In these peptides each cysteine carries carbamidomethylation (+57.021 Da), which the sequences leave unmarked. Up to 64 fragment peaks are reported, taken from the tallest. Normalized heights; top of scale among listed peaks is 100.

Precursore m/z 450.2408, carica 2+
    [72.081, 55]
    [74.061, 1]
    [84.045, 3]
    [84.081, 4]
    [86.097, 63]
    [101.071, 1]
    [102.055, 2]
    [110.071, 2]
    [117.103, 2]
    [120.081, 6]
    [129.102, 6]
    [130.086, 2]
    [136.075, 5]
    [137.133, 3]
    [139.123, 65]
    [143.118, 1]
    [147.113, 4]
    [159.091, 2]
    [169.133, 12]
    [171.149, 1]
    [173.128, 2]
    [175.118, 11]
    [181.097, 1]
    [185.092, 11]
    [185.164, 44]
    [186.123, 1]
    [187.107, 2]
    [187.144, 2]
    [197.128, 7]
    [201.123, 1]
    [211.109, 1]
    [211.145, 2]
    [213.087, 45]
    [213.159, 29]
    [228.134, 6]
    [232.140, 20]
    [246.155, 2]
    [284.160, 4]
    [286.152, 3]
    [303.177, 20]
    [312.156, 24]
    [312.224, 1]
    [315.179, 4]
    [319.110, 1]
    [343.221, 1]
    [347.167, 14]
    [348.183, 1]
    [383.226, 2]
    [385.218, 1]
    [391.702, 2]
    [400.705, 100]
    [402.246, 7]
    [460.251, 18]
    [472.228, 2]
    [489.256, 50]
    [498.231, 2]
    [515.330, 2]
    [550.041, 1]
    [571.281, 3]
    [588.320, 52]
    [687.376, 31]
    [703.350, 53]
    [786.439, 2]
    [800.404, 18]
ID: VPDVWGAR
How sure: very strong, 99%
Mods: none | Intensity explained: 56% | Bond coverage: 7 of 7 | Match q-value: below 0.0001
Annotation: y1 175.118, y2 246.155, y3 303.177, y4 489.256, y5 588.320, y6 703.350, y7 800.404, y7 2+ 400.705, b2 197.128, b3 312.156, y3-NH3 286.152, y4-NH3 472.228, y7-H2O 2+ 391.702, a2 169.133, a3 284.160, int(PD-CO) 185.092, int(PD) 213.087, int(PDVW) 498.231, immonium V 72.081, immonium W 159.091

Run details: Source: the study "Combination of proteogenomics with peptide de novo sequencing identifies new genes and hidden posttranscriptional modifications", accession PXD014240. The analysed material came from Sordaria macrospora. Conditions of this sample: strain: R19027 (wild type); genotype: wild type; genome: PRJNA391581; material: mycelium; time: 7 days; medium: BMM liquid medium; method: trypsin digestion, pH 8. The digestion used trypsin.